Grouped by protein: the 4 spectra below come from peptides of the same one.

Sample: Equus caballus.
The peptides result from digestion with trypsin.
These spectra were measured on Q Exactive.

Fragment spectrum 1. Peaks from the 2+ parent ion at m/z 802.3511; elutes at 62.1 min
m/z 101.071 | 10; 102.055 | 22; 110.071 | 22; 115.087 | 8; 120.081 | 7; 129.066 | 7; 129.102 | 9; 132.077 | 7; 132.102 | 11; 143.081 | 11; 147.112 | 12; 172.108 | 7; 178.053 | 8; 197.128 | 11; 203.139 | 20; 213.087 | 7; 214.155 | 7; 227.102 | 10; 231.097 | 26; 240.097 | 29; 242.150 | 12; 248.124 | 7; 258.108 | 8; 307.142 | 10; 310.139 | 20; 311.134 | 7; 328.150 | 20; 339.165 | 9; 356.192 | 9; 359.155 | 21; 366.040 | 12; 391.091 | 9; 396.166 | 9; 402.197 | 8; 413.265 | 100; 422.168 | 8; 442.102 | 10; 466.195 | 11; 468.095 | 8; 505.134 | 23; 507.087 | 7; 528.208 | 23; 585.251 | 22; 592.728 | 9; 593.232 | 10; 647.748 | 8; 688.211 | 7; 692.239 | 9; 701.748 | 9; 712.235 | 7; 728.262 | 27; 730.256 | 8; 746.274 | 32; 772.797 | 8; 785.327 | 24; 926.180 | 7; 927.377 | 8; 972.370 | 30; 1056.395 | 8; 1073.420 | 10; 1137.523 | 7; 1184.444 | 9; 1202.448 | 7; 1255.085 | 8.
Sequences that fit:
#1 QLNC(cam)DDPETEQAAL: 0.99
Fragment assignments:
m/z 101.071 | 10 "a1"; 102.055 | 22 "immonium E"; 110.071 | 22 "n/a"; 115.087 | 8 "n/a"; 120.081 | 7 "n/a"; 129.066 | 7 "n/a"; 129.102 | 9 "n/a"; 132.077 | 7 "n/a"; 132.102 | 11 "y1"; 143.081 | 11 "n/a"; 147.112 | 12 "n/a"; 172.108 | 7 "n/a"; 178.053 | 8 "n/a"; 197.128 | 11 "n/a"; 203.139 | 20 "y2"; 213.087 | 7 "n/a"; 214.155 | 7 "a2"; 227.102 | 10 "n/a"; 231.097 | 26 "n/a"; 240.097 | 29 "n/a"; 242.150 | 12 "b2"; 248.124 | 7 "n/a"; 258.108 | 8 "n/a"; 307.142 | 10 "n/a"; 310.139 | 20 "internal-PET-H2O"; 311.134 | 7 "n/a"; 328.150 | 20 "internal-PET"; 339.165 | 9 "b3-NH3"; 356.192 | 9 "b3"; 359.155 | 21 "internal-TEQ"; 366.040 | 12 "n/a"; 391.091 | 9 "internal-C(cam)DD"; 396.166 | 9 "n/a"; 402.197 | 8 "n/a"; 413.265 | 100 "n/a"; 422.168 | 8 "n/a"; 442.102 | 10 "n/a"; 466.195 | 11 "n/a"; 468.095 | 8 "n/a"; 505.134 | 23 "internal-NC(cam)DD"; 507.087 | 7 "n/a"; 528.208 | 23 "n/a"; 585.251 | 22 "internal-PETEQ"; 592.728 | 9 "n/a"; 593.232 | 10 "n/a"; 647.748 | 8 "n/a"; 688.211 | 7 "n/a"; 692.239 | 9 "n/a"; 701.748 | 9 "n/a"; 712.235 | 7 "n/a"; 728.262 | 27 "b6-H2O"; 730.256 | 8 "n/a"; 746.274 | 32 "b6"; 772.797 | 8 "n/a"; 785.327 | 24 "n/a"; 926.180 | 7 "n/a"; 927.377 | 8 "n/a"; 972.370 | 30 "b8"; 1056.395 | 8 "b9-NH3"; 1073.420 | 10 "b9"; 1137.523 | 7 "n/a"; 1184.444 | 9 "b10-H2O"; 1202.448 | 7 "n/a"; 1255.085 | 8 "n/a".

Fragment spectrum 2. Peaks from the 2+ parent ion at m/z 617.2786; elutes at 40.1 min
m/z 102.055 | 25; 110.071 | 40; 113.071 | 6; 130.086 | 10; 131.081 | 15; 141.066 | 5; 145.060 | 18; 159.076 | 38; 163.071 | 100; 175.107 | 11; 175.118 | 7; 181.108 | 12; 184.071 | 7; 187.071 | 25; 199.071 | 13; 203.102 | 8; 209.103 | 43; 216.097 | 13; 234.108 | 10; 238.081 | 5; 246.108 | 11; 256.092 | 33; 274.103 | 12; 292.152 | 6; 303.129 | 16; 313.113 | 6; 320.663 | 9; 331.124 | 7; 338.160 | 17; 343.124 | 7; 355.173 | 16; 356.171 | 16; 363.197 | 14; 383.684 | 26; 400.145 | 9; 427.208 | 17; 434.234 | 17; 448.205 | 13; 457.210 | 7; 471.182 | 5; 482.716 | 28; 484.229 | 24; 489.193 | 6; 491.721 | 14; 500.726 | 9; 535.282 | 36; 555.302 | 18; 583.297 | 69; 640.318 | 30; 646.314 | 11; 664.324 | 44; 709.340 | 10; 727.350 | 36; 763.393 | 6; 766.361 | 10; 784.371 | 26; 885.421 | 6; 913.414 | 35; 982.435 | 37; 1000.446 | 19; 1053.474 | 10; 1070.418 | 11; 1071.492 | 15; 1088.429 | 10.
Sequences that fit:
#1 HAFAGVGSGESASG: 0.99
Fragment assignments:
m/z 102.055 | 25 "immonium E"; 110.071 | 40 "immonium H"; 113.071 | 6 "n/a"; 130.086 | 10 "n/a"; 131.081 | 15 "internal-SA-CO"; 141.066 | 5 "internal-SA-H2O"; 145.060 | 18 "y2-H2O"; 159.076 | 38 "internal-SA"; 163.071 | 100 "y2"; 175.107 | 11 "n/a"; 175.118 | 7 "n/a"; 181.108 | 12 "a2"; 184.071 | 7 "n/a"; 187.071 | 25 "internal-GE"; 199.071 | 13 "n/a"; 203.102 | 8 "n/a"; 209.103 | 43 "b2"; 216.097 | 13 "y3-H2O"; 234.108 | 10 "y3"; 238.081 | 5 "n/a"; 246.108 | 11 "internal-SAS"; 256.092 | 33 "internal-SGE-H2O"; 274.103 | 12 "internal-SGE"; 292.152 | 6 "n/a"; 303.129 | 16 "y4-H2O"; 313.113 | 6 "n/a"; 320.663 | 9 "b7^2"; 331.124 | 7 "internal-GSGE"; 338.160 | 17 "b3-H2O"; 343.124 | 7 "n/a"; 355.173 | 16 "b8-H2O^2"; 356.171 | 16 "b3"; 363.197 | 14 "n/a"; 383.684 | 26 "b9-H2O^2"; 400.145 | 9 "n/a"; 427.208 | 17 "b4"; 434.234 | 17 "n/a"; 448.205 | 13 "b10-H2O^2"; 457.210 | 7 "b10^2"; 471.182 | 5 "n/a"; 482.716 | 28 "n/a"; 484.229 | 24 "b5"; 489.193 | 6 "y6-H2O"; 491.721 | 14 "b11-H2O^2"; 500.726 | 9 "b11^2"; 535.282 | 36 "n/a"; 555.302 | 18 "a6"; 583.297 | 69 "b6"; 640.318 | 30 "b7"; 646.314 | 11 "n/a"; 664.324 | 44 "n/a"; 709.340 | 10 "b8-H2O"; 727.350 | 36 "b8"; 763.393 | 6 "n/a"; 766.361 | 10 "b9-H2O"; 784.371 | 26 "b9"; 885.421 | 6 "a10"; 913.414 | 35 "b10"; 982.435 | 37 "b11-H2O"; 1000.446 | 19 "b11"; 1053.474 | 10 "b12-H2O"; 1070.418 | 11 "n/a"; 1071.492 | 15 "b12"; 1088.429 | 10 "n/a".

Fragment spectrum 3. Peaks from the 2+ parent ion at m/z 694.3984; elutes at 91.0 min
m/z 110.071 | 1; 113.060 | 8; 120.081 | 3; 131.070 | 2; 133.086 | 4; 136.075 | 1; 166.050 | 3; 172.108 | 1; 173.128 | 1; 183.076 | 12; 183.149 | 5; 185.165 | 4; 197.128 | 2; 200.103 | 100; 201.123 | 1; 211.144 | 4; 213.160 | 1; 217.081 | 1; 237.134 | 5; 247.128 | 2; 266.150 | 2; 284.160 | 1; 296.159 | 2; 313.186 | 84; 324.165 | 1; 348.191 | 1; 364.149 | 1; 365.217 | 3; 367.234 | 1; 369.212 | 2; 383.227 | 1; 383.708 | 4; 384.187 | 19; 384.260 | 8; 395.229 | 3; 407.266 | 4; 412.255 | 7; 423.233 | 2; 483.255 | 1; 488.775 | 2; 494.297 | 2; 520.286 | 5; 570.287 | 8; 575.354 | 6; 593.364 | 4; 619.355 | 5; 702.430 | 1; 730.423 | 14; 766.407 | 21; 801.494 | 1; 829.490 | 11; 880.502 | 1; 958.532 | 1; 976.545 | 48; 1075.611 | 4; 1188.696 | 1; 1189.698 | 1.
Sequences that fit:
#1 AQLVPLPVSVHVE: 0.99
Fragment assignments:
m/z 110.071 | 1 "immonium H"; 113.060 | 8 "n/a"; 120.081 | 3 "n/a"; 131.070 | 2 "n/a"; 133.086 | 4 "n/a"; 136.075 | 1 "n/a"; 166.050 | 3 "n/a"; 172.108 | 1 "a2"; 173.128 | 1 "n/a"; 183.076 | 12 "b2-NH3"; 183.149 | 5 "internal-PL-CO"; 185.165 | 4 "internal-LV-CO"; 197.128 | 2 "internal-VP"; 200.103 | 100 "b2"; 201.123 | 1 "n/a"; 211.144 | 4 "internal-PL"; 213.160 | 1 "internal-LV"; 217.081 | 1 "n/a"; 237.134 | 5 "internal-VH"; 247.128 | 2 "y2"; 266.150 | 2 "internal-PVS-H2O"; 284.160 | 1 "internal-PVS"; 296.159 | 2 "b3-NH3"; 313.186 | 84 "b3"; 324.165 | 1 "internal-SVH"; 348.191 | 1 "n/a"; 364.149 | 1 "n/a"; 365.217 | 3 "n/a"; 367.234 | 1 "n/a"; 369.212 | 2 "n/a"; 383.227 | 1 "internal-PVSV"; 383.708 | 4 "y7^2"; 384.187 | 19 "y3"; 384.260 | 8 "a4"; 395.229 | 3 "b4-NH3"; 407.266 | 4 "internal-VPLP"; 412.255 | 7 "b4"; 423.233 | 2 "internal-VSVH"; 483.255 | 1 "y4"; 488.775 | 2 "y9^2"; 494.297 | 2 "internal-PLPVS"; 520.286 | 5 "internal-PVSVH"; 570.287 | 8 "y5"; 575.354 | 6 "n/a"; 593.364 | 4 "internal-PLPVSV"; 619.355 | 5 "internal-PVSVHV"; 702.430 | 1 "n/a"; 730.423 | 14 "n/a"; 766.407 | 21 "y7"; 801.494 | 1 "n/a"; 829.490 | 11 "n/a"; 880.502 | 1 "n/a"; 958.532 | 1 "y9-H2O"; 976.545 | 48 "y9"; 1075.611 | 4 "y10"; 1188.696 | 1 "y11"; 1189.698 | 1 "y11+i".

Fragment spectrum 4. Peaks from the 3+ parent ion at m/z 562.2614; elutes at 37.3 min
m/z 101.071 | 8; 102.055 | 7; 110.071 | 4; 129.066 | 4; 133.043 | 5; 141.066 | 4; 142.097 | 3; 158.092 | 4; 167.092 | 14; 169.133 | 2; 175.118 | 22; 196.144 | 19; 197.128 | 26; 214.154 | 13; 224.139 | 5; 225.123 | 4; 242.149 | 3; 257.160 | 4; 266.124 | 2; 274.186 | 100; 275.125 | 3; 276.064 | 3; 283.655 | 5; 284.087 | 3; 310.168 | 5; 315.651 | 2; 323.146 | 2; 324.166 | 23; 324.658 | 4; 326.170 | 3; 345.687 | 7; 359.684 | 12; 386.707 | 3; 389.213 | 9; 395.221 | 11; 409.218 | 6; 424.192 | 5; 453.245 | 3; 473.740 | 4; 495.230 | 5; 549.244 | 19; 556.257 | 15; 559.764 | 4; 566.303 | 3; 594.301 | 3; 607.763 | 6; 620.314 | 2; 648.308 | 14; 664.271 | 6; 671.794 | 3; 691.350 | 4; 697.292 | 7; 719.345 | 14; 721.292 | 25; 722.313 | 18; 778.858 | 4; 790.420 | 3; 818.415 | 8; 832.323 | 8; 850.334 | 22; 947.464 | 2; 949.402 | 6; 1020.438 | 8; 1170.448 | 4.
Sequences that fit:
#1 QLTQH(cam)AVEGDC(cam)DVR: 0.90
Fragment assignments:
m/z 101.071 | 8 "a1"; 102.055 | 7 "immonium E"; 110.071 | 4 "immonium H"; 129.066 | 4 "n/a"; 133.043 | 5 "immonium C(cam)"; 141.066 | 4 "n/a"; 142.097 | 3 "n/a"; 158.092 | 4 "y1-NH3"; 167.092 | 14 "n/a"; 169.133 | 2 "n/a"; 175.118 | 22 "y1"; 196.144 | 19 "n/a"; 197.128 | 26 "n/a"; 214.154 | 13 "a2"; 224.139 | 5 "b2-H2O"; 225.123 | 4 "b2-NH3"; 242.149 | 3 "b2"; 257.160 | 4 "y2-NH3"; 266.124 | 2 "y4-H2O^2"; 274.186 | 100 "y2"; 275.125 | 3 "y4^2"; 276.064 | 3 "internal-DC(cam)"; 283.655 | 5 "n/a"; 284.087 | 3 "n/a"; 310.168 | 5 "n/a"; 315.651 | 2 "n/a"; 323.146 | 2 "internal-QH(cam)"; 324.166 | 23 "b5-H2O^2"; 324.658 | 4 "b5-NH3^2"; 326.170 | 3 "b3-NH3"; 345.687 | 7 "n/a"; 359.684 | 12 "b6-H2O^2"; 386.707 | 3 "n/a"; 389.213 | 9 "y3"; 395.221 | 11 "n/a"; 409.218 | 6 "b7-H2O^2"; 424.192 | 5 "internal-TQH(cam)"; 453.245 | 3 "b4-H2O"; 473.740 | 4 "b8-H2O^2"; 495.230 | 5 "internal-TQH(cam)A"; 549.244 | 19 "y4"; 556.257 | 15 "precursor-H2O^3"; 559.764 | 4 "b10-H2O^2"; 566.303 | 3 "n/a"; 594.301 | 3 "n/a"; 607.763 | 6 "y10^2"; 620.314 | 2 "n/a"; 648.308 | 14 "b5-NH3"; 664.271 | 6 "y5"; 671.794 | 3 "y11^2"; 691.350 | 4 "n/a"; 697.292 | 7 "b12-H2O^2"; 719.345 | 14 "b6-NH3"; 721.292 | 25 "y6"; 722.313 | 18 "y12^2"; 778.858 | 4 "y13^2"; 790.420 | 3 "n/a"; 818.415 | 8 "b7-NH3"; 832.323 | 8 "y7-H2O"; 850.334 | 22 "y7"; 947.464 | 2 "b8-NH3"; 949.402 | 6 "y8"; 1020.438 | 8 "y9"; 1170.448 | 4 "n/a".

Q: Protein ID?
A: Alpha-2-HS-glycoprotein (AHSG, A0A5F5Q0V8).

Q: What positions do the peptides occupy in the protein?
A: QLNCDDPETEQAAL (29-42), QLTQHAVEGDCDVR (103-116), AQLVPLPVSVHVE (187-199), HAFAGVGSGESASG (314-327).

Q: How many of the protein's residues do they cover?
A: The peptides include 55 of the 363 residues of the protein (15%).